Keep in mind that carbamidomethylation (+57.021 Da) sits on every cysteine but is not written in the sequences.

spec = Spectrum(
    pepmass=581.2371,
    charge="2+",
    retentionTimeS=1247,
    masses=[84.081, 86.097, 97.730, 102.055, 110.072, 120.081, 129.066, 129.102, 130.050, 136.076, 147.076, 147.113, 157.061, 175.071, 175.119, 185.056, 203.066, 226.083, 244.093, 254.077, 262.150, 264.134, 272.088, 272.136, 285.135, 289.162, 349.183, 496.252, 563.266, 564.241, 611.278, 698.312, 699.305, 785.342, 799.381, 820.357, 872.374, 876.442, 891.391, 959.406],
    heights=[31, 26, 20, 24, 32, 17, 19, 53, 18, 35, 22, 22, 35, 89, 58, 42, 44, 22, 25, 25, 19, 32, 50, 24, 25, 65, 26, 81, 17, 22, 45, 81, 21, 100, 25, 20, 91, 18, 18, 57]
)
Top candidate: DSSSSSDFSSR - 0.99
Mods: none
Formula: C44H68N14O23
Calculated mass: 1160.4582 Da
Precursor mass error: +1.3 ppm
Intensity explained: 53%
Cleavages seen: 9 of 10
Protein match: Calmodulin-regulated spectrin-associated protein 2 (Camsap2, Q8C1B1)
Location: 362-372
Protein's organism: Mus musculus
Precursor neutral mass: 1160.460 Da
Residues the ladder does not order: D1-S2
Interpreted peaks: immonium F at 120.081; a2 at 175.071; y1 at 175.119; b2-H2O at 185.056; b2 at 203.066; y2 at 262.150; b3-H2O at 272.088; y3 at 349.183; y4 at 496.252; y5 at 611.278; y6 at 698.312; y7 at 785.342; y8 at 872.374; y9 at 959.406

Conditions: Derived from Mus musculus. Sample details: material: whole brain; genotype: microglia-specific Grb2 knockout (Cx3cr1-Cre Grb2 fl/fl); health: hydrocephalus. The proteins were cleaved with trypsin. Setup: Q Exactive Plus, HCD.